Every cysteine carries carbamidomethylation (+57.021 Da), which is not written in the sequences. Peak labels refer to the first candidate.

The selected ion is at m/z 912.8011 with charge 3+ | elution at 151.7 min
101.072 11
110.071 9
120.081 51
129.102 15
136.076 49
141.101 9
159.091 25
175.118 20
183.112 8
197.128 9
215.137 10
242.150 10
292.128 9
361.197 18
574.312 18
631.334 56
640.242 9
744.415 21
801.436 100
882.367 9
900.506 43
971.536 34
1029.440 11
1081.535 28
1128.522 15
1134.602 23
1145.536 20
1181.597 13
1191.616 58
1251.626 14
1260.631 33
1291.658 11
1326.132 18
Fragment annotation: 101.072 is immonium Q; 120.081 is immonium F; 136.076 is immonium Y; 159.091 is immonium W; 175.118 is y1; 197.128 is internal LT-H2O; 215.137 is internal LT; 242.150 is internal QI; 292.128 is internal GYA; 361.197 is y2; 574.312 is y4; 631.334 is y5; 640.242 is b6-NH3; 744.415 is y6; 801.436 is y7; 882.367 is b8-NH3; 900.506 is y8; 971.536 is y9; 1029.440 is b9-NH3; 1128.522 is b10-NH3; 1134.602 is y10; 1145.536 is b10; 1181.597 is y22-NH3 2+; 1191.616 is y11
Candidate peptides: {"GNWGNQIEFVLTSVGYAVGLGNVWR": "90%"}
Modifications: none | Elemental formula: C126H186N34O35 | Calculated mass: 2735.3820 Da | Backbone bonds with an ion: 11 of 24 | Residues whose order the peaks leave open: G1-V10, L11-V14, N22-V23

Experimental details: Taxon: Mus musculus. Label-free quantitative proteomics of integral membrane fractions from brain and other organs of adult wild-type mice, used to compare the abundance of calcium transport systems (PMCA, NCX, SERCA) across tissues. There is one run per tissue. Sample conditions: genotype: wild type; material: forebrain; extract: integral membrane fraction (carbonate-extracted); time: adult. Digestion protease: trypsin.